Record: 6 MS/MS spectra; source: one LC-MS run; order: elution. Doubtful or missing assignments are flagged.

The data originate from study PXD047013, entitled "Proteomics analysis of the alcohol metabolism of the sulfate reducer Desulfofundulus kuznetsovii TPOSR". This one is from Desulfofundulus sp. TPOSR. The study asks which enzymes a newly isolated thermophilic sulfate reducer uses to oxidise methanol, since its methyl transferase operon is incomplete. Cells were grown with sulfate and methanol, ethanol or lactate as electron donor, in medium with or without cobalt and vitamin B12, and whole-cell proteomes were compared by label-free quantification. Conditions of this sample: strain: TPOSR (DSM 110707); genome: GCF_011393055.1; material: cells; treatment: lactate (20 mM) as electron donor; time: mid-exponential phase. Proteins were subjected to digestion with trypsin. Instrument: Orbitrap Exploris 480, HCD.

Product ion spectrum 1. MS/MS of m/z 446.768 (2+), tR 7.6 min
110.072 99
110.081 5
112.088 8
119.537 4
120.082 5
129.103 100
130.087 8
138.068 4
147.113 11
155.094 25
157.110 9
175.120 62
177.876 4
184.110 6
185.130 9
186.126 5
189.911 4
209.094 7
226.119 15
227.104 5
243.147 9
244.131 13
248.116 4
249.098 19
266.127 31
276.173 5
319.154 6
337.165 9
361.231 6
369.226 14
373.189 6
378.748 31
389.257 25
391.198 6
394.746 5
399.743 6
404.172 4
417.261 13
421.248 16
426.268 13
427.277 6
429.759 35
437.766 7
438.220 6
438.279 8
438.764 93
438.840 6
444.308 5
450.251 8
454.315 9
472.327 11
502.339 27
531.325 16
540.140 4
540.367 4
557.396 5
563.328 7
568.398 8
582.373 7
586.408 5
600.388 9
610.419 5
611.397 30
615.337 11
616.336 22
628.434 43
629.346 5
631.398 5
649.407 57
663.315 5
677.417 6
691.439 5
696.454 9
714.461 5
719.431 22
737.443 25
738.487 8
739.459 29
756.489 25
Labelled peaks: none made
Best hit: no reliable match

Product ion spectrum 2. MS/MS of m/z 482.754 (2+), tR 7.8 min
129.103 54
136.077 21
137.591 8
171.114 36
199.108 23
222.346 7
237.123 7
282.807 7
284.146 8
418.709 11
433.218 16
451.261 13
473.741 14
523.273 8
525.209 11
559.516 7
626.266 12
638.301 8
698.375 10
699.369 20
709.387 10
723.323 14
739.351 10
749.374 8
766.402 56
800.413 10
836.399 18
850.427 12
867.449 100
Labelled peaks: none made
Best hit: unknown

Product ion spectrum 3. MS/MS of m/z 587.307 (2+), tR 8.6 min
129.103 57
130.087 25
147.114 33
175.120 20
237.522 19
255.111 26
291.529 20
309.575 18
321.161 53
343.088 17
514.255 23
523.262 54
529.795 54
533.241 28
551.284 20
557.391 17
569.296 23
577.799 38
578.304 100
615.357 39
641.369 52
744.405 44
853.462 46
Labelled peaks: none made
Best hit: unknown

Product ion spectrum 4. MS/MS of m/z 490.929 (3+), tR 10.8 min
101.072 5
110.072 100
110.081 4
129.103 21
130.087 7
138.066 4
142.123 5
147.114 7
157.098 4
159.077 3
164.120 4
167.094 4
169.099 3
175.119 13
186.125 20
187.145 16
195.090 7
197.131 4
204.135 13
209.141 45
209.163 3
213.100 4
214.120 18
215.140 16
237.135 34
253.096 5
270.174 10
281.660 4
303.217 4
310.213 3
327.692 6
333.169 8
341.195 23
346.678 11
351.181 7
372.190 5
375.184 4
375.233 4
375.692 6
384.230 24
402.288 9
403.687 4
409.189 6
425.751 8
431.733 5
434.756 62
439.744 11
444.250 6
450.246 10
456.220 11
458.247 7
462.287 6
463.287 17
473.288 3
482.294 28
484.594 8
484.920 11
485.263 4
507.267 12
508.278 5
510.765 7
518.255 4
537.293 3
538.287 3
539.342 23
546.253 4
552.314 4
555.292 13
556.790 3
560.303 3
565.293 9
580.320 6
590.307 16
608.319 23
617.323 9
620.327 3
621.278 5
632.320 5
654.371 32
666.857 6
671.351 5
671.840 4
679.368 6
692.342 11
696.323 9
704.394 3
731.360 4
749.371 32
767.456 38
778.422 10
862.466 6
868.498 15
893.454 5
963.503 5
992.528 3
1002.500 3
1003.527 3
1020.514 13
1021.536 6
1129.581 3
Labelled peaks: none made
Best hit: no peptide assigned

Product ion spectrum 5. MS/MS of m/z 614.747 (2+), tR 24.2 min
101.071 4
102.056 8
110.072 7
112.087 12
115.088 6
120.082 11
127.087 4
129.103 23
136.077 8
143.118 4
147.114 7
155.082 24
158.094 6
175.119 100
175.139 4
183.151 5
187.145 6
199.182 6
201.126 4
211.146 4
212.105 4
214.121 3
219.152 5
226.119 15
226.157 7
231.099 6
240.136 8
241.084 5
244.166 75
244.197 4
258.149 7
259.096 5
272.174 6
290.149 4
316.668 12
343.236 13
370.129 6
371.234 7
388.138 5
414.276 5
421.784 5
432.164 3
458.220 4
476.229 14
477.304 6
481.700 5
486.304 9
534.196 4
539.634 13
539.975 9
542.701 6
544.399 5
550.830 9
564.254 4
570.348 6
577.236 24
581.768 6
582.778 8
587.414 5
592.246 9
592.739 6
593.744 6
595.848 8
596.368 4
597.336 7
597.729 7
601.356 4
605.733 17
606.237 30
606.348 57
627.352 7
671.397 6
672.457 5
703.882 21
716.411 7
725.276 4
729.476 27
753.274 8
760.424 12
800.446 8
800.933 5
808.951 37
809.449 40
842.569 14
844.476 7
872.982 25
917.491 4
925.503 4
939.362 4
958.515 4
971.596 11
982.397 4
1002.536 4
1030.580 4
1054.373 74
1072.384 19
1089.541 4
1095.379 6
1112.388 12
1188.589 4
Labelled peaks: none made
Best hit: unassigned

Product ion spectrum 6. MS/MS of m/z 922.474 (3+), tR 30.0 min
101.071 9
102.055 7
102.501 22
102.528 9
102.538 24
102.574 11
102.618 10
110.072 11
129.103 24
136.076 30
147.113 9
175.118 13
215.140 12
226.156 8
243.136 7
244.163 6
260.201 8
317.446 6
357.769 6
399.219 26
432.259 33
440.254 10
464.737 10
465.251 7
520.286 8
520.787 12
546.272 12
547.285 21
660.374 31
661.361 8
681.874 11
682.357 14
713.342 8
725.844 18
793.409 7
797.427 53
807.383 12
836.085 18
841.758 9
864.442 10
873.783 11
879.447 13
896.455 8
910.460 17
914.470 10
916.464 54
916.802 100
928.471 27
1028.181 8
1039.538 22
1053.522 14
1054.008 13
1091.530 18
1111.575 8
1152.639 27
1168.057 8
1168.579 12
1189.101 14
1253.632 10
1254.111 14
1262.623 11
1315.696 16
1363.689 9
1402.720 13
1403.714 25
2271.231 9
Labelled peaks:
y1+	175.118
y4+	432.259
y5+	547.285
y6+	660.374
y7+	797.427
y7++	399.219
y13++	725.844
y14++	807.383
y22+++	841.758
y23+++	879.447
b2+	243.136
b9+	1039.538
b9++	520.286
b10+	1152.639
b11+	1315.696
b12+	1402.720
b18++	1053.522
y22-NH3++	1253.632
a1+	102.055
a2+	215.140
parent-H2O+++	916.464
parent-NH3+++	916.802
immonium Q	101.071
immonium H	110.072
immonium Y	136.076
Best hit: ELGQLNRVEIYSAGQYM(+15.99)HLDGVTR
Conf.: 90%
Theoretical neutral mass: 2764.3603 Da; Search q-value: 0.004; Source protein: DNA mismatch repair protein MutS (mutS, A0A1M6BMV7); Location: 248-271